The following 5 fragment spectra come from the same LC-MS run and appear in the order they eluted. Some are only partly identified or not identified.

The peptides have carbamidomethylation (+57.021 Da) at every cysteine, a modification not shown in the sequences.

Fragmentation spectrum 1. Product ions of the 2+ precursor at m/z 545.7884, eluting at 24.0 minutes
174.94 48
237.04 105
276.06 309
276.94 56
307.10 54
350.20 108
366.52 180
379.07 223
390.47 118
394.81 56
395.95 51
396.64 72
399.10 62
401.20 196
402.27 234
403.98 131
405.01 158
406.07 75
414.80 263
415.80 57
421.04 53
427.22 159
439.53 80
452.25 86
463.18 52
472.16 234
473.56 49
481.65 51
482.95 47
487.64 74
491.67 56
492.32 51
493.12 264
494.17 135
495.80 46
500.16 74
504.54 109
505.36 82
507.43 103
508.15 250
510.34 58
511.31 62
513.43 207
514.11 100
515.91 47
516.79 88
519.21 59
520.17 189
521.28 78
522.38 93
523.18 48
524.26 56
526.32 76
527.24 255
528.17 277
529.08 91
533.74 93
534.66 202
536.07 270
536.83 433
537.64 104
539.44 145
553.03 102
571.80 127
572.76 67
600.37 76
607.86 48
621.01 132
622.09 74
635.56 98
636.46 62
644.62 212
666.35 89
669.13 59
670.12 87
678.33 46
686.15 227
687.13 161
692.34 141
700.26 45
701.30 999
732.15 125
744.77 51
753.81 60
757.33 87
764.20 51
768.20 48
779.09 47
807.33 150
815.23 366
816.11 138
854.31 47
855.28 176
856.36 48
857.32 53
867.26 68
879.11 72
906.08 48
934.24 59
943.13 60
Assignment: RVAMIDETR
Certainty: toss-up
Annotation: y1 = 174.94 | y2 = 276.06 | y3 = 405.01 | y4 = 520.17 | y6 = 764.20 | y8 = 934.24 | b6 = 686.15 | b7 = 815.23 | b6-NH3 = 669.13 | p-H2O++ = 536.83 | y4 isotope = 521.28 | b7 isotope = 816.11

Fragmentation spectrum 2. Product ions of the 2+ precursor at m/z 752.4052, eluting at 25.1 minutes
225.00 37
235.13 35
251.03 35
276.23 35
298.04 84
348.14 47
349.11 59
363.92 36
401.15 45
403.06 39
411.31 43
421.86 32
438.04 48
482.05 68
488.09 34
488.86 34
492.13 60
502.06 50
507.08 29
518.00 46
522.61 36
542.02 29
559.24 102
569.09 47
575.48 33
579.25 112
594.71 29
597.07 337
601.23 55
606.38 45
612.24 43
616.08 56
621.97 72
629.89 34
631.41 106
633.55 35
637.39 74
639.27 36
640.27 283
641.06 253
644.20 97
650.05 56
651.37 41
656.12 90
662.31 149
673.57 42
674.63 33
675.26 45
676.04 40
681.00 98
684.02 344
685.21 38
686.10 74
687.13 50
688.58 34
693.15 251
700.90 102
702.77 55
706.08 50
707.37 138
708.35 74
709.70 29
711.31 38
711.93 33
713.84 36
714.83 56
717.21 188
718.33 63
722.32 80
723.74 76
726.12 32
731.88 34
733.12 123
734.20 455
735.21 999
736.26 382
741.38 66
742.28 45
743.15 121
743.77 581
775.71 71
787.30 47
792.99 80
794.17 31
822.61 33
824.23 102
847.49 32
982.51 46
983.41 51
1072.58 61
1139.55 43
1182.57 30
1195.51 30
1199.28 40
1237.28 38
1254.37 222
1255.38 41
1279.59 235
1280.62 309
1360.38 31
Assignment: HSPSIHQSVVAVSR
Certainty: toss-up
Annotation: y7 = 717.21 | y9 = 982.51 | y11 = 1182.57 | y12 = 1279.59 | y12++ = 640.27 | y13++ = 684.02 | b2 = 225.00 | b7 = 787.30 | b10 = 1072.58 | a6 or y12-H2O++ = 631.41 | p-H2O++ = 743.77 | y7 isotope = 718.33

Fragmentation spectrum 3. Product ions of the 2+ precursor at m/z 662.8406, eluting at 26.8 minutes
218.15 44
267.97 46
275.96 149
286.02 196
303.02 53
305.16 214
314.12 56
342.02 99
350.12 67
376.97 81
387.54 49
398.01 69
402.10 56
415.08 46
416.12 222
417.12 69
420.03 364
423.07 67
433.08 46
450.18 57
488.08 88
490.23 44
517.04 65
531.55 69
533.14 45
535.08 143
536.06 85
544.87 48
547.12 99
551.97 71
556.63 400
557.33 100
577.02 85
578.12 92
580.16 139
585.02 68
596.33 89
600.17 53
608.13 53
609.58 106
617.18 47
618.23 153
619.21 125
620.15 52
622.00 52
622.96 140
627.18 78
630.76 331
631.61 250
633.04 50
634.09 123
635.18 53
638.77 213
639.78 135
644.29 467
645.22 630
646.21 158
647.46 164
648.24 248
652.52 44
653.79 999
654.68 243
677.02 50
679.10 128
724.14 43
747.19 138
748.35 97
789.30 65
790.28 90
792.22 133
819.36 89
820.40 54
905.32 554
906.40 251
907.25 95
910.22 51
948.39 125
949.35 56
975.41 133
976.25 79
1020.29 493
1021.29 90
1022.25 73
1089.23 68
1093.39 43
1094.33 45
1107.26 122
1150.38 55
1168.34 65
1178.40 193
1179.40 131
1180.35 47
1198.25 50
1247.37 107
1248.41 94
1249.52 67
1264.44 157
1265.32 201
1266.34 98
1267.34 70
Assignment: unidentified

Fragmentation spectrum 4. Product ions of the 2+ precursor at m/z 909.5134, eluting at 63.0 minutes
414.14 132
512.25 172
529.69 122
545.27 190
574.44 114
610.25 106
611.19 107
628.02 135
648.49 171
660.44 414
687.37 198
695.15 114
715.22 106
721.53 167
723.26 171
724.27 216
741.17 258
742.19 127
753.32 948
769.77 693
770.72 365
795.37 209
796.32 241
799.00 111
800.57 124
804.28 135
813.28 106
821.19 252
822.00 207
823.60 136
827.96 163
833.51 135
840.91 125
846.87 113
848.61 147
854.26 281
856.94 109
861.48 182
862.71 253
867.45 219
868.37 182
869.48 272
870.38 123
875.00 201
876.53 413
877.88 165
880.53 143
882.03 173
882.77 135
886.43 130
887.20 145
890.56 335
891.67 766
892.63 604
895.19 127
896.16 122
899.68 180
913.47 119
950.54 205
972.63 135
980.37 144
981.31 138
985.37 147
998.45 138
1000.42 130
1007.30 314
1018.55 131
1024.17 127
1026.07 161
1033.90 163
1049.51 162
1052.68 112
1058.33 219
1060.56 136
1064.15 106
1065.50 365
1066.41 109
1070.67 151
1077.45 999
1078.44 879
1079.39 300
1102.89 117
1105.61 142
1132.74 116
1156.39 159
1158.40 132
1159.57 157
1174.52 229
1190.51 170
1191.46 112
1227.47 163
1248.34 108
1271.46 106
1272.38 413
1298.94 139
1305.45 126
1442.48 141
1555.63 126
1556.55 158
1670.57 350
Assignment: ILSAENIPNLPPGGGLAGK
Certainty: likely
Annotation: y9 = 753.32 | y11 = 980.37 | y12 = 1077.45 | y13 = 1190.51 | y17++ = 796.32 | b7 = 741.17 | b10 = 1065.50 | b6-H2O = 610.25 | b6-NH3 = 611.19 | b7-H2O = 723.26 | b7-NH3 = 724.27 | b8-NH3 = 821.19 | b7 isotope = 742.19 | b10 isotope = 1066.41 | y13 isotope = 1191.46

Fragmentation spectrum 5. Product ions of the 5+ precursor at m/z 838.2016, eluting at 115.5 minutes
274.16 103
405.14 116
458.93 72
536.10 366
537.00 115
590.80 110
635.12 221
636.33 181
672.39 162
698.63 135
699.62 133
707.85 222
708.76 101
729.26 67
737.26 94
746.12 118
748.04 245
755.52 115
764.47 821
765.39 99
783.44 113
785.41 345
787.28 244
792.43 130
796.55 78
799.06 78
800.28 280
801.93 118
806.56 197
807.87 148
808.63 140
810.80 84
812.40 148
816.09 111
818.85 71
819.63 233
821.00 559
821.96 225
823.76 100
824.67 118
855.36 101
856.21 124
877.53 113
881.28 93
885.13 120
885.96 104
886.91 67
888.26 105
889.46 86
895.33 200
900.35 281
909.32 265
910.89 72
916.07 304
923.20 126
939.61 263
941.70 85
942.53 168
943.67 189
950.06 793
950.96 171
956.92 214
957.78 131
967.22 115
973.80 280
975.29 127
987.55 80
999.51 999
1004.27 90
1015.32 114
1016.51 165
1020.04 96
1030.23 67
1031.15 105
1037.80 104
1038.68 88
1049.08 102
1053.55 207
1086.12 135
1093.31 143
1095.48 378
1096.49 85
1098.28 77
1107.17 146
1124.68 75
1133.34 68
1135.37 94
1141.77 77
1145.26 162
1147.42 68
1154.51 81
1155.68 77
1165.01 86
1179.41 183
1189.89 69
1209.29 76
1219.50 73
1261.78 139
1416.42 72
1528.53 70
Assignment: MLGQTPTKEELDAIIEEVDEDGSGTIDFEEFLVMMVR
Certainty: near certain
Chemical formula: C181H288N42O65S3 | Matched intensity: 37% | Backbone bonds with an ion: 17 of 36
Annotation: y2 = 274.16 | y3 = 405.14 | y4 = 536.10 | y5 = 635.12 | y7 = 895.33 | y12 = 1528.53 | y16++ = 916.07 | y18++ = 1037.80 | y19++ = 1095.48 | y20++ = 1145.26 | y21++ = 1209.29 | y32+++ = 1219.50 | b7 = 729.26 | b12++ = 672.39 | b13++ = 707.85 | b14++ = 764.47 | b15++ = 821.00 | b17++ = 950.06 | b18++ = 999.51 | y9-H2O = 1135.37 | b10-NH3 = 1098.28 | y4 isotope = 537.00

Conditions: Digestion: trypsin. The experiment used CID for fragmentation. The fragment scans are low resolution (about ±0.5 m/z).